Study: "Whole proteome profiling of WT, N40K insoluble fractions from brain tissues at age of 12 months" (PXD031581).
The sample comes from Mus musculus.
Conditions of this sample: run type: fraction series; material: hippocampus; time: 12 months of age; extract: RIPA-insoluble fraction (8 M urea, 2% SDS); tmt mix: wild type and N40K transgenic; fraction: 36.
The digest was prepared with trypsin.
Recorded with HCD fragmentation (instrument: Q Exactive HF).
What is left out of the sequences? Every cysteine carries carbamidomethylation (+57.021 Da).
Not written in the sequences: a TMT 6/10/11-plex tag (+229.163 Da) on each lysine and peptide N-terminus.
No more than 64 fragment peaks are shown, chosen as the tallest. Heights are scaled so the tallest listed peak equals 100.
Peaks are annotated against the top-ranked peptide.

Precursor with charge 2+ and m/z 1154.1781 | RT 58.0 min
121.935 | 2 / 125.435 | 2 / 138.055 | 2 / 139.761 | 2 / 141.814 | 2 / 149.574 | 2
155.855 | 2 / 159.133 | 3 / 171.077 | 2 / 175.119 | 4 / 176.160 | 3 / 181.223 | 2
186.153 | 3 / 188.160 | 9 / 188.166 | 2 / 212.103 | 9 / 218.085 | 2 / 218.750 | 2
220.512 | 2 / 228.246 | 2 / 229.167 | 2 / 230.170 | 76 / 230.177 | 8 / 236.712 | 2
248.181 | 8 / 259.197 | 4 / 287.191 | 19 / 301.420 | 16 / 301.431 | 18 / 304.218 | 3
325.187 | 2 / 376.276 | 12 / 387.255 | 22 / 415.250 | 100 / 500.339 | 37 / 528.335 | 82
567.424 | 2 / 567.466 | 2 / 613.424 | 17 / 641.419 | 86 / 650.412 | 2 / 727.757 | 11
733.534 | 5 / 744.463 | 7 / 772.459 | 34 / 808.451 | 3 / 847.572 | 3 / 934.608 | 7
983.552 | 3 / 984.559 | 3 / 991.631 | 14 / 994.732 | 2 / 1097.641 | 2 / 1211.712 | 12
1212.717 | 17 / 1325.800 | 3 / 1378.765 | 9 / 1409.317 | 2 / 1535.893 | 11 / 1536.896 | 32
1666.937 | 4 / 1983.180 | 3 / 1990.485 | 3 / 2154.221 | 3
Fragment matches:
376.276,y1 +K
733.534,y2 +K
847.572,y3 +N
934.608,y4 +S
991.631,y5 +G
1211.712,y7 +GY
1535.893,y10 +PNI
1666.937,y11 +M
287.191,b1 +G
415.250,b2 +Q
528.335,b3 +I
641.419,b4 +L
772.459,b5 +M
983.552,b7 +PN
259.197,a1
387.255,a2
500.339,a3
613.424,a4
744.463,a5
212.103,internal PN
325.187,internal PNI
230.170,intact tag
984.559,b7 M+1
1212.717,y7 M+1
Proposed sequence: GQILMPNIGYGSNKK
Est. probability: 0.99
Formula: C95[13C]12H178N23[15N]3O27S; Calculated monoisotopic mass: 2306.3389 Da; Precursor error: +1.2 ppm; Share of listed intensity explained: 76%; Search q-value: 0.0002; Species: Mus musculus; Observed mass: 2306.342 Da